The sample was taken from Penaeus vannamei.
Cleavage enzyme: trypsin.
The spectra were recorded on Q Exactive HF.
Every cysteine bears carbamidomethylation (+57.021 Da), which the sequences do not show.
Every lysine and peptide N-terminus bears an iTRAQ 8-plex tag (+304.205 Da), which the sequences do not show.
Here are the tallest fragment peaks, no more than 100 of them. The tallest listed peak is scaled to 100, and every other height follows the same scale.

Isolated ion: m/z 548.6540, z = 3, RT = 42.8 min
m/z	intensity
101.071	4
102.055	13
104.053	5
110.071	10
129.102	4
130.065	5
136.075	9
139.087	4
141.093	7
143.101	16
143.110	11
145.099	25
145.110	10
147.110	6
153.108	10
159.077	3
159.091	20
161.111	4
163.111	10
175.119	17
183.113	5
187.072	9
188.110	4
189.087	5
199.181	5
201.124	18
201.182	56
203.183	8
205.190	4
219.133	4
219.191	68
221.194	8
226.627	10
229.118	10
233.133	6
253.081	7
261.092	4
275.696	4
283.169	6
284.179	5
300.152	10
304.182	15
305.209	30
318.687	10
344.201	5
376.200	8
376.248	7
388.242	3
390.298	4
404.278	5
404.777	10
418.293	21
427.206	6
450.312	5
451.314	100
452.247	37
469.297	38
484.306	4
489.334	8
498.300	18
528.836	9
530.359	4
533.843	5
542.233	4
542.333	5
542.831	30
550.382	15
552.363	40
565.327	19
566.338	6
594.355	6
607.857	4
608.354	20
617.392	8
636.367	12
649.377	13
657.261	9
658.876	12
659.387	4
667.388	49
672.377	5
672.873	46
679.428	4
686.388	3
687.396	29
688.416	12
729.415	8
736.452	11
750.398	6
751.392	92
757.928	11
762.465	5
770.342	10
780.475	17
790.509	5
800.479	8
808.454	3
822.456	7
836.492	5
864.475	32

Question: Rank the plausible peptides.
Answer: M[Oxidation]LADIIDTK
ID confidence: very strong

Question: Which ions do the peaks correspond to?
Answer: 104.053 -> immonium M, 300.152 -> LAD internal, 305.209 -> intact tag, 451.314 -> y(1), 452.247 -> b(1), 552.363 -> y(2), 565.327 -> b(2), 636.367 -> b(3), 649.377 -> y(3)-H2O, 667.388 -> y(3), 687.396 -> b(4)-CH4SO, 751.392 -> b(4), 762.465 -> y(4)-H2O, 780.475 -> y(4), 800.479 -> b(5)-CH4SO, 864.475 -> b(5)

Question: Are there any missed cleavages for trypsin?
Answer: No missed sites.

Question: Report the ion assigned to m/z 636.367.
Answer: m/z: 636.367 | Ion: b(3) | Description: the first 3 residues (MLA), charge 1+

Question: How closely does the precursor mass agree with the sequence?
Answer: Compared with the calculated m/z (548.6548), the error amounts to -1.4 ppm.

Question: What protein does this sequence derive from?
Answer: VWFA domain-containing protein (C7M84_015310, A0A423SR26), residues 370 to 378.